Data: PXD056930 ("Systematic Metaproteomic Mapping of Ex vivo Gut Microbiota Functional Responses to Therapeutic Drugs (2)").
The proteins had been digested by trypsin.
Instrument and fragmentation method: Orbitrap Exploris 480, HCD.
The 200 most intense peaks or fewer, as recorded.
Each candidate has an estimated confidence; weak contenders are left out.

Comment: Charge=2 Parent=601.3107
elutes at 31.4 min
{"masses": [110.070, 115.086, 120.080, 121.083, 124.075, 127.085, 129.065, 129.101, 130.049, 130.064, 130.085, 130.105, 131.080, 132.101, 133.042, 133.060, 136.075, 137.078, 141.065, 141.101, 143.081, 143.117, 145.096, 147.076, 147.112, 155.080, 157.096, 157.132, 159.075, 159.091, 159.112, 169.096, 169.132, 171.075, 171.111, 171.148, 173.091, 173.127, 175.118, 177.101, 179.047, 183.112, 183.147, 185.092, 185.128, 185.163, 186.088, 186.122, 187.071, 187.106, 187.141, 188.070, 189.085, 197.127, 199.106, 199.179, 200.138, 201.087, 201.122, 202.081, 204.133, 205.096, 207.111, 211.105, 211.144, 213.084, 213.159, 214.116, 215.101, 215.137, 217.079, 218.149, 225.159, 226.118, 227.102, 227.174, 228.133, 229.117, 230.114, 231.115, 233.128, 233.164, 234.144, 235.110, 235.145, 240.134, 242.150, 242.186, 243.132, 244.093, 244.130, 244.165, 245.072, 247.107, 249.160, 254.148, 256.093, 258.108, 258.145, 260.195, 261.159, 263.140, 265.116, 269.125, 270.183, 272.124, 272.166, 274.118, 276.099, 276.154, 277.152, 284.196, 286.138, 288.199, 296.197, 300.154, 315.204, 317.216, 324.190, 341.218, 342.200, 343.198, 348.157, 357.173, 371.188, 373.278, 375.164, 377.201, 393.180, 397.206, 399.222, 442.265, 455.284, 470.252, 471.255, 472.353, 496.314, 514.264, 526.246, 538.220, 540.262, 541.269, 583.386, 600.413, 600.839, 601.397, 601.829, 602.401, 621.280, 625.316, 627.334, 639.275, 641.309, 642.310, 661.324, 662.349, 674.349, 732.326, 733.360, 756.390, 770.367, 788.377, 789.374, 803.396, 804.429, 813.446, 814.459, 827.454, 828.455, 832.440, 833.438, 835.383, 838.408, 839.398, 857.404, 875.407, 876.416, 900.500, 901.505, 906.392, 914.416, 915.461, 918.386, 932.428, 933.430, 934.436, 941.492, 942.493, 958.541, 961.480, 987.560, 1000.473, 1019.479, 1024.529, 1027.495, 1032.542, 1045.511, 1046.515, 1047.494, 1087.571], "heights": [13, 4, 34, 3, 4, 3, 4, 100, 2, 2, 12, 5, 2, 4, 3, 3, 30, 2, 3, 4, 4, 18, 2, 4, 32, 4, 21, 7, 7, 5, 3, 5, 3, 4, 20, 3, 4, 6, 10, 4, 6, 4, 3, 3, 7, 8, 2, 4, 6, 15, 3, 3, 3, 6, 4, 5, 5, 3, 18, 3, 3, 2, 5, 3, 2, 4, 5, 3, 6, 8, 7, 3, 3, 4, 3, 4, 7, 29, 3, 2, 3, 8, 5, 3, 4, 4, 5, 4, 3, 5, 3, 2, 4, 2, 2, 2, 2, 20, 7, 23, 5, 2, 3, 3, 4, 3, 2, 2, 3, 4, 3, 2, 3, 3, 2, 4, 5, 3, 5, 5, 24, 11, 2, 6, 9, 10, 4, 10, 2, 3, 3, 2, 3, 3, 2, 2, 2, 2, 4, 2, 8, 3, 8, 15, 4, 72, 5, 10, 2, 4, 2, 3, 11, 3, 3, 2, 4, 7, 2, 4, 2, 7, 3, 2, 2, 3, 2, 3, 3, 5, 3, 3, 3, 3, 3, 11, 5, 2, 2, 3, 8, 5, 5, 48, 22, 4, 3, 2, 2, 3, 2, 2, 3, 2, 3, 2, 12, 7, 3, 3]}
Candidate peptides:
#1 GVIGSFTYTEK	almost certain, 99%
Modifications: none | Error: +3.5 ppm | Share of listed intensity explained: 37% | Cleavages seen: 9 of 10 | Observed mass: 1200.607 Da
Peak annotations:
120.080 imm. F
121.083 imm. F+i
129.101 a2
130.085 y1-17
136.075 imm. Y
137.078 imm. Y+i
143.117 internal IG-28
147.112 y1
157.096 b2
171.111 internal IG
185.163 internal VI-28
213.159 internal VI
242.186 a3
247.107 internal TY-18
258.145 y2-18
265.116 internal TY
270.183 b3
276.154 y2
377.201 y3
540.262 y4
541.269 y4+i
641.309 y5
642.310 y5+i
662.349 b7
770.367 y6-18
788.377 y6
789.374 y6+i
857.404 y7-18
875.407 y7
876.416 y7+i
914.416 y8-18
932.428 y8
933.430 y8+i
934.436 y8+2i
1027.495 y9-18
1045.511 y9
1046.515 y9+i